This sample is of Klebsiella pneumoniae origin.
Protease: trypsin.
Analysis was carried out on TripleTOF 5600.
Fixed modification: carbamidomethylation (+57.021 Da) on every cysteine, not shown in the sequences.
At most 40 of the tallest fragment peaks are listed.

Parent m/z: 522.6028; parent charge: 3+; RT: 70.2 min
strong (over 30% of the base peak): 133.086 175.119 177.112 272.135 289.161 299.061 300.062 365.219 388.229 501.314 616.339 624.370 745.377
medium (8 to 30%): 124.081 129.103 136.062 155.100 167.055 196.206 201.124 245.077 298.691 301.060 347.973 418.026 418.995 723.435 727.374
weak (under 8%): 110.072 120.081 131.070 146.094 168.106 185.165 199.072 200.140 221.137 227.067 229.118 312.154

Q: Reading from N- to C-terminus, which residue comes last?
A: Arginine, i.e. R.

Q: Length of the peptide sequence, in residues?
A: The peptide is 13 residues long.

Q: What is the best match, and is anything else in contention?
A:
* AKLES[+79.9663]LVEDLVNR (prob. 99%)

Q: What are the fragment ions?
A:
m/z 175.119: y(1)
m/z 200.140: b(2)
m/z 201.124: int. VE-CO
m/z 227.067: int. ED-H2O
m/z 229.118: int. VE
m/z 245.077: int. ED
m/z 272.135: y(2)-NH3
m/z 289.161: y(2)
m/z 388.229: y(3)
m/z 501.314: y(4)
m/z 616.339: y(5)
m/z 624.370: b(6)-H3PO4
m/z 723.435: b(7)-H3PO4
m/z 727.374: y(6)-H2O
m/z 745.377: y(6)

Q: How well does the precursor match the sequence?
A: The error is +0.2 ppm, given a calculated m/z of 522.6027.